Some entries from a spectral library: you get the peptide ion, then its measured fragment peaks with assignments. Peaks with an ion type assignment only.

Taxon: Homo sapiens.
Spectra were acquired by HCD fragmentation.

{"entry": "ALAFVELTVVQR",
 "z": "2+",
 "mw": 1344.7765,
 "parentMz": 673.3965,
 "peaks": {"120.081": [12, "imm. F"], "157.134": [35, "a2"], "175.119": [13, "y1"], "185.129": [59, "b2"], "191.118": [9, "AF-CO internal"], "219.113": [14, "AF internal"], "219.148": [7, "FV-CO internal"], "229.118": [4, "VE internal"], "247.144": [6, "FV internal"], "256.166": [75, "b3"], "303.178": [16, "y2"], "318.181": [10, "AFV internal"], "332.197": [5, "LAF internal"], "375.239": [23, "a4"], "376.185": [4, "FVE internal"], "402.246": [31, "y3"], "403.234": [35, "b4"], "431.266": [4, "LAFV internal"], "447.224": [5, "AFVE internal"], "472.284": [3, "y8++"], "474.309": [12, "a5"], "501.316": [28, "y4"], "502.306": [25, "b5"], "545.817": [4, "y9++"], "581.335": [3, "y10++"], "602.363": [54, "y5"], "631.346": [15, "b6"], "664.391": [3, "precursor-H2O++"], "715.447": [42, "y6"], "744.430": [6, "b7"], "826.481": [4, "y7-H2O"], "827.469": [6, "b8-H2O"], "844.490": [100, "y7"], "926.535": [5, "b9-H2O"], "943.558": [61, "y8"], "1090.627": [30, "y9"], "1161.663": [21, "y10"]}}
P(correct): 0.99